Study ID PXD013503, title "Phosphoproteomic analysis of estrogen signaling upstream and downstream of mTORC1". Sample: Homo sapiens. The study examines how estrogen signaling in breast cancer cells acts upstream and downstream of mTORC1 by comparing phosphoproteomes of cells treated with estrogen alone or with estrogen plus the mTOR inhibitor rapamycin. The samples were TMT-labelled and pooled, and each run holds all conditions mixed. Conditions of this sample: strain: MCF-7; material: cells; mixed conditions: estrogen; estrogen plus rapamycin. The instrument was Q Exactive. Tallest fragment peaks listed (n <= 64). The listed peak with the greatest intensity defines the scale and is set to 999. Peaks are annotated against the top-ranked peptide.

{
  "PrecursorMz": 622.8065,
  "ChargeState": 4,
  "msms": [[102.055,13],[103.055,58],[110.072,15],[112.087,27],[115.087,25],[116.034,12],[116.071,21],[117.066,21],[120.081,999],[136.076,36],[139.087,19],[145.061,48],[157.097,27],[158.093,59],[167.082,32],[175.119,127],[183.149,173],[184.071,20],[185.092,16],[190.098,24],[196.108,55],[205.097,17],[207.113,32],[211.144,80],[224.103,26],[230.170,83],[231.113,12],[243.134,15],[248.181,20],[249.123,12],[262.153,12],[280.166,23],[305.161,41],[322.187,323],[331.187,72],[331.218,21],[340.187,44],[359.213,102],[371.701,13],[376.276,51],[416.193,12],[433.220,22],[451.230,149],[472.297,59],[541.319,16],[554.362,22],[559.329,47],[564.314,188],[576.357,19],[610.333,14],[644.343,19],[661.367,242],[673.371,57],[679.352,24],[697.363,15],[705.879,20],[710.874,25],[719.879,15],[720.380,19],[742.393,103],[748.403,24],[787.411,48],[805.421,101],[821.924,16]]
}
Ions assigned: 175.119 y1 +R | 322.187 y2 +F | 451.230 y3 +E | 564.314 y4 +L | 661.367 y5 +P | 331.187 y5^2 | 748.403 y6 +S | 805.421 y7 +G | 359.213 b1 +(+229.16)-E | 472.297 b2 +L | 559.329 b3 +S | 673.371 b4 +N | 158.093 y1-NH3 | 305.161 y2-NH3 | 433.220 y3-H2O | 644.343 y5-NH3 | 787.411 y7-H2O | 541.319 b3-H2O | 742.393 b5-H3PO4 | 821.924 b13-H3PO4^2 | 331.218 a1 | 117.066 int(GS-CO) | 145.061 int(GS) | 157.097 int(SP-CO) | 167.082 int(SP-H2O) | 183.149 int(PL-CO) | 185.092 int(SP) | 205.097 int(FG) | 211.144 int(PL) | 243.134 int(LE) | 340.187 int(PLE) | 610.333 int(PLREN) | 697.363 int(PLRENS) | 102.055 Imm-E | 112.087 Imm-R-NH3 | 120.081 Imm-F | 230.170 intact tag
Candidate: (+229.16)-ELSNS(+79.97)PLRENSFGSPLEFR
Confidence: likely
Not ruled out: (+229.16)-ELSNSPLRENS(+79.97)FGSPLEFR (long shot)
Precursor neutral mass: 2487.197 Da